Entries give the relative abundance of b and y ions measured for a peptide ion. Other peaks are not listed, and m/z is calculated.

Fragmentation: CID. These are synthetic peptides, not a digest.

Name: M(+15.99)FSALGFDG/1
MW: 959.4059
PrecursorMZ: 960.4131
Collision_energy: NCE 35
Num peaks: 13
295.111 50 b2
338.135 20 y3
382.143 10 b3
395.156 20 y4
453.180 40 b4
508.240 160 y5
566.264 450 b5
579.277 120 y6
623.286 190 b6
666.309 190 y7
770.354 769 b7
813.378 30 y8
885.381 999 b8

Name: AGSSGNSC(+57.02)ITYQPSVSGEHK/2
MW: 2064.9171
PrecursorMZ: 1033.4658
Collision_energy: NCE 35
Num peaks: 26
470.236 30 y4
557.268 120 y5
561.226 10 b7
656.336 30 y6
721.257 10 b8
743.368 50 y7
796.872 10 y14^2
834.341 50 b9
840.421 999 y8
853.894 20 y15^2
882.404 50 y16^2
925.921 30 y17^2
935.389 40 b10
960.413 40 b19^2
968.480 150 y9
969.437 180 y18^2
997.947 20 y19^2
1098.452 70 b11
1131.543 180 y10
1226.511 200 b12
1232.591 360 y11
1345.675 80 y12
1505.705 60 y13
1509.664 30 b15
1592.737 40 y14
1782.760 20 b18

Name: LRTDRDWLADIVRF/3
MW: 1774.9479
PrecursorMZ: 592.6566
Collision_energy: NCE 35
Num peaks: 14
322.187 100 y2
379.201 799 b6^2
486.267 300 b4
528.783 300 b8^2
534.340 899 y4
564.301 300 b9^2
621.815 999 b10^2
645.851 300 y10^2
649.367 200 y5
678.357 300 b11^2
720.404 300 y6
727.891 200 b12^2
753.889 300 y12^2
1019.567 200 y8

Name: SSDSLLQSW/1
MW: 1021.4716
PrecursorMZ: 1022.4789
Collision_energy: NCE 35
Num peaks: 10
420.188 70 y3
490.214 120 b5
533.272 180 y4
603.298 450 b6
646.356 30 y5
731.357 569 b7
733.388 60 y6
818.389 999 b8
848.415 60 y7
935.447 30 y8

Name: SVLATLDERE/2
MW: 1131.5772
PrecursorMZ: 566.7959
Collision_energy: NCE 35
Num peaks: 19
187.108 180 b2
300.192 340 b3
304.162 80 y2
371.229 310 b4
381.685 20 y6^2
433.204 190 y3
472.277 210 b5
473.746 839 y8^2
493.269 320 b9^2
523.280 10 y9^2
548.231 819 y4
585.361 200 b6
661.315 589 y5
700.388 110 b7
762.363 999 y6
829.430 50 b8
833.400 649 y7
946.484 559 y8
985.531 210 b9

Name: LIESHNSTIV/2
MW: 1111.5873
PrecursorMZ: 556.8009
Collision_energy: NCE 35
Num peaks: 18
227.175 51 b2
231.170 61 y2
332.218 20 y3
356.218 31 b3
419.250 20 y4
441.719 285 b8^2
443.250 41 b4
443.717 41 y8^2
498.261 999 b9^2
500.259 51 y9^2
533.293 61 y5
580.309 20 b5
694.352 10 b6
757.384 41 y7
781.384 41 b7
882.432 500 b8
886.427 194 y8
995.516 163 b9

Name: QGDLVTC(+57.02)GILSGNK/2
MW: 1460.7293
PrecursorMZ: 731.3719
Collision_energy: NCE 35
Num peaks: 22
301.114 60 b3
318.177 70 y3
405.209 220 y4
414.198 50 b4
513.267 100 b5
518.293 230 y5
581.318 30 y11^2
614.314 30 b6
631.377 40 y6
638.832 20 y12^2
688.399 170 y7
774.345 20 b7
831.367 30 b8
848.429 240 y8
944.451 60 b9
949.477 999 y9
1048.546 210 y10
1057.535 70 b10
1144.567 30 b11
1161.630 70 y11
1276.657 20 y12
1315.631 20 b13